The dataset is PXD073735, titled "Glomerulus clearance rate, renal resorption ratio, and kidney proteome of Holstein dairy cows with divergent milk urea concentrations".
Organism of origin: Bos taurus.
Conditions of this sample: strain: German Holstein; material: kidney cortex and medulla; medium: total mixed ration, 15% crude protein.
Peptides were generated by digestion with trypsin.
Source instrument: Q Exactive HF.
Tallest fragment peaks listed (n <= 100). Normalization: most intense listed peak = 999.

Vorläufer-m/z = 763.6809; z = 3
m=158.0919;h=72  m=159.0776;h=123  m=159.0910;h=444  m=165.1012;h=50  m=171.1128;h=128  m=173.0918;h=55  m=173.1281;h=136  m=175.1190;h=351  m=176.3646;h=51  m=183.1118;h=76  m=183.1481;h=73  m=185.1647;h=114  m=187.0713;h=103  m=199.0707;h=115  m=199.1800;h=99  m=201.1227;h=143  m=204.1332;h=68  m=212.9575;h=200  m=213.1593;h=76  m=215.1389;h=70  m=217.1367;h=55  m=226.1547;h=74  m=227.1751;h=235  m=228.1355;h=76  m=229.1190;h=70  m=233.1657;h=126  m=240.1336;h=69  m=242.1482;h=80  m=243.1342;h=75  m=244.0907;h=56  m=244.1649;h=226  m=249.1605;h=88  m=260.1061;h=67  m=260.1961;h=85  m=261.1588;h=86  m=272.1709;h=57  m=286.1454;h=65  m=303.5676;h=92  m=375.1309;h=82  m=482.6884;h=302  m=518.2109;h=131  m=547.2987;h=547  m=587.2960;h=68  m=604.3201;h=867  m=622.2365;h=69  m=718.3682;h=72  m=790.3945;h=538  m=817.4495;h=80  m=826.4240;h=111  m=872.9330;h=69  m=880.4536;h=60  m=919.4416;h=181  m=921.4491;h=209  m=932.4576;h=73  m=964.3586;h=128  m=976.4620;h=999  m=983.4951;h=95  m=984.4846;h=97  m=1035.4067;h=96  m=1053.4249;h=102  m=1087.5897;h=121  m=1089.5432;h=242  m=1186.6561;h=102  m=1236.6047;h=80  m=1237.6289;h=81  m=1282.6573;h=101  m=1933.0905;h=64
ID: MQDYDEVTAFLGEWGPFQR
Assignment confidence: near certain
Other candidates: none in contention
Mods: none
Theoretical neutral mass: 2288.0208 Da
Error: +0.0 ppm
Species: Bos taurus
Stretches of unproven order: M1-Q2, Y4-A9, P16-Q18
Identified fragments: y1 = 175.1190, y4 = 547.2987, y5 = 604.3201, y6 = 790.3945, y7 = 919.4416, y8 = 976.4620, y9 = 1089.5432, y10 = 1236.6047, b2 = 260.1061, b3 = 375.1309, b9 = 1053.4249, y1-NH3 = 158.0919, y5-NH3 = 587.2960, b9-H2O = 1035.4067, int(GE-CO) = 159.0776, int(LG) = 171.1128, int(TA) = 173.0918, int(VT-CO) = 173.1281, int(VT-H2O) = 183.1118, int(GE) = 187.0713, int(VT) = 201.1227, int(EV) = 229.1190, int(FL-CO) = 233.1657, int(QD) = 244.0907, int(FL) = 261.1588, Imm-W = 159.0910